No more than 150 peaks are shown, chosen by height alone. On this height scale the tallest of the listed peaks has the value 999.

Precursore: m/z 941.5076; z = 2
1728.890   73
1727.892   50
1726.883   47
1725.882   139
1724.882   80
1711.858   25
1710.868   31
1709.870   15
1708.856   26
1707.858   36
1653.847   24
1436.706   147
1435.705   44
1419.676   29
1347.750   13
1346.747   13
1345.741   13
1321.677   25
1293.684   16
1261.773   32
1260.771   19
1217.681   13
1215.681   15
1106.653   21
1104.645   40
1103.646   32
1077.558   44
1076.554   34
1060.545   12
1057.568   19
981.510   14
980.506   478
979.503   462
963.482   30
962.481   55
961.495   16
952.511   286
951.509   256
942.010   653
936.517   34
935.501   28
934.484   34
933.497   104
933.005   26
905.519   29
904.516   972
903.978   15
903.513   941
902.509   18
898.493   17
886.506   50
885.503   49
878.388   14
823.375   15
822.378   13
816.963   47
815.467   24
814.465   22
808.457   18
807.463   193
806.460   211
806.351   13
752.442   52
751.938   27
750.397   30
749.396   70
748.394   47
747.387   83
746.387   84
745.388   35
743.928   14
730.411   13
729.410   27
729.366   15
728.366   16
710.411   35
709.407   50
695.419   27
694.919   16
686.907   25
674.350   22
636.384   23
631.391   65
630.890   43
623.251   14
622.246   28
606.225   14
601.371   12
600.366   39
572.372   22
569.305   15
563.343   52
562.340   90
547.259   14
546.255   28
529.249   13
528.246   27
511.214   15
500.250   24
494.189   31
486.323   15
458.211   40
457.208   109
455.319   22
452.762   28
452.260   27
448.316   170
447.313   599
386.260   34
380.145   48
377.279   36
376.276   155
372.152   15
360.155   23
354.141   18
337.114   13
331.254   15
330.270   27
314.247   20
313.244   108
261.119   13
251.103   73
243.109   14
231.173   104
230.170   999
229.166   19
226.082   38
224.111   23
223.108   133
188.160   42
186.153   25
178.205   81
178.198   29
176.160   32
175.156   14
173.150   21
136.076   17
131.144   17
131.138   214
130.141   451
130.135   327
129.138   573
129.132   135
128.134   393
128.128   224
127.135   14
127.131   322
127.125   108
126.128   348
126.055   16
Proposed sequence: SYENQK(+229.16)PPFDAK(+229.16)
Conf.: 99%
Modifications: a TMT 6/10/11-plex tag on K6 and a TMT 6/10/11-plex tag on K12
Chemical formula: C80[13C]8H134N18[15N]2O25
Explained intensity: 76%
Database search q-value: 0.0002
Source protein: NADPH--cytochrome P450 reductase (Por, P37040)
Species: Mus musculus
Identified fragments: reporter ion at 126.128 | reporter ion at 127.125 | reporter ion at 127.131 | reporter ion at 127.135 | reporter ion at 128.128 | reporter ion at 128.134 | reporter ion at 129.132 | reporter ion at 129.138 | reporter ion at 130.135 | reporter ion at 130.141 | reporter ion at 131.138 | reporter ion at 131.144 | imm Y at 136.076 | a2 at 223.108 | a2 M+1 at 224.111 | cleaved tag at 230.170 | cleaved tag M+1 at 231.173 | b2 at 251.103 | internal ENQ-H2O at 354.141 | internal PFD at 360.155 | internal ENQ at 372.152 | y1 at 376.276 | y1 M+1 at 377.279 | b3 at 380.145 | y2 at 447.313 | y2 M+1 at 448.316 | y6++ at 452.260 | y6++ M+1 at 452.762 | internal PPFD at 457.208 | internal PPFD M+1 at 458.211 | b4 at 494.189 | internal PPFDA at 528.246 | internal PPFDA M+1 at 529.249 | y3 at 562.340 | y3 M+1 at 563.343 | internal NQK(+229.16) at 600.366 | internal NQK(+229.16) M+1 at 601.371 | b5 at 622.246 | b5 M+1 at 623.251 | y7++ at 630.890 | y7++ M+1 at 631.391 | y8++ at 694.919 | y4 at 709.407 | y4 M+1 at 710.411 | internal ENQK(+229.16) at 729.410 | internal ENQK(+229.16) M+1 at 730.411 | y9++ at 751.938 | y5 at 806.460 | y5 M+1 at 807.463 | y6-H2O at 885.503 | y6-H2O M+1 at 886.506 | y6 at 903.513 | y6 M+1 at 904.516 | y6 M+2 at 905.519 | a6 at 951.509 | a6 M+1 at 952.511 | b6-H2O at 961.495 | b6-NH3 at 962.481 | b6-NH3 M+1 at 963.482 | b6 at 979.503 | b6 M+1 at 980.506 | b6 M+2 at 981.510 | b7 at 1076.554 | b7 M+1 at 1077.558 | y7 at 1260.771 | b10 at 1435.705

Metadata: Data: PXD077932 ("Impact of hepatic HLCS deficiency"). Origin (species): Mus musculus. Sample details: run type: fraction series; material: liver; genotype: Hlcs floxed; time: 24 h fasted; tmt mix: eGFP-injected control and iCre-injected Hlcs liver knockout; fraction: 14. Proteolytic enzyme: trypsin. The instrument was Orbitrap Fusion Lumos, and the fragmentation method was HCD.